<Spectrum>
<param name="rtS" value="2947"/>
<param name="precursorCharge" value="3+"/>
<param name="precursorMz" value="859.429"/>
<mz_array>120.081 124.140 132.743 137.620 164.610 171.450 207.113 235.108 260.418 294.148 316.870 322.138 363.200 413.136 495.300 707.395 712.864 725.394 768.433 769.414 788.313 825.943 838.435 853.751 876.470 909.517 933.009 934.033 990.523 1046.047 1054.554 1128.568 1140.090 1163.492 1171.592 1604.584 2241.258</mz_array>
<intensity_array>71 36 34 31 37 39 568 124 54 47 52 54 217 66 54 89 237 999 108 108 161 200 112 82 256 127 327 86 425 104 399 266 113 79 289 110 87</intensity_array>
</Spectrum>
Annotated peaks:
m/z 725.39: y6
m/z 363.20: y6++
m/z 909.52: y8 +AL
m/z 712.86: y12++
m/z 825.94: y14++ +LI
m/z 876.47: y15++ +T
m/z 933.01: y16++ +L
m/z 990.52: y17++ +D
m/z 1054.55: y18++ +Q
m/z 1171.59: y20++ +SM(+15.99)
m/z 235.11: b2 +SF
m/z 322.14: b3 +S
m/z 1046.05: y18-NH3++
m/z 207.11: a2
m/z 294.15: a3
m/z 853.75: precursor-NH3+++
m/z 495.30: int PLQR
m/z 120.08: imm. F
Rank 1: SFSM(+15.99)QDLTLIRDEDALPLQRPD
Reliability: 0.99
Could also be: nothing close
Formula: C110H178N30O39S | Explained intensity: 73% | Taxon: Homo sapiens | Order taken from the database: S1-F2, R11-D14, A15-L16, P17-D22

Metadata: This sample is of Homo sapiens origin. Ions fragmented via HCD.